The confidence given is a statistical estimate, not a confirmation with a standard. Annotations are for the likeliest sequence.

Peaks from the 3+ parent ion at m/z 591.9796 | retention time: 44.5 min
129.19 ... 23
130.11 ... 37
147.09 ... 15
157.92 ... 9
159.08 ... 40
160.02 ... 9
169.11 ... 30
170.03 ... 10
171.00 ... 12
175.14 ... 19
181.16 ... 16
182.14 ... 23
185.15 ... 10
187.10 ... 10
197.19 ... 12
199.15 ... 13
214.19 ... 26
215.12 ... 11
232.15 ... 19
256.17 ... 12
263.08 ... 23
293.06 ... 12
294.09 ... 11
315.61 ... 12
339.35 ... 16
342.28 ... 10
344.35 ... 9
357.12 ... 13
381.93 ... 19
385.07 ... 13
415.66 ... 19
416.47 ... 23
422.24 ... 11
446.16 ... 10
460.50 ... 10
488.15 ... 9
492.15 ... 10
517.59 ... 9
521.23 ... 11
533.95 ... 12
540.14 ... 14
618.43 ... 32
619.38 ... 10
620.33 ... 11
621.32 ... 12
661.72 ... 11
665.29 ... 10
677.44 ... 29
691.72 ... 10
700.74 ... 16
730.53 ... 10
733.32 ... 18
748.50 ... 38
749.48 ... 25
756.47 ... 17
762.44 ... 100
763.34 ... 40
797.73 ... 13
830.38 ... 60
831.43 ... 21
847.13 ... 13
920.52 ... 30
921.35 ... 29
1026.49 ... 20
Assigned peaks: 830.38: y8, 748.50: b8, 618.43: y6, 677.44: b7, 831.43: y8 isotope, 1026.49: y10, 175.14: y1, 733.32: y7, 181.16: a2, 339.35: b7++, 521.23: b5 or b11++, 422.24: a4, 620.33: b6, 446.16: y4, 619.38: y6 isotope
Matches: {"HALQAVGAPVPDGDLASR": "99%"}
Monoisotopic mass: 1772.9169 Da
Backbone bonds with an ion: 8 of 17
Organism: Mycolicibacterium smegmatis
Measured neutral mass: 1772.917 Da

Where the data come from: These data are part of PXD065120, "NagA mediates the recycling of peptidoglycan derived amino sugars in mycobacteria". Organism(s): Mycolicibacterium smegmatis. Sample conditions: material: whole cells; medium: Middlebrook 7H9; time: mid-exponential phase (OD600 0.8); genotype: wild type. Enzyme: trypsin. MS/MS acquired on Orbitrap Fusion. Fragments were measured at unit resolution, so match them within 0.5 m/z.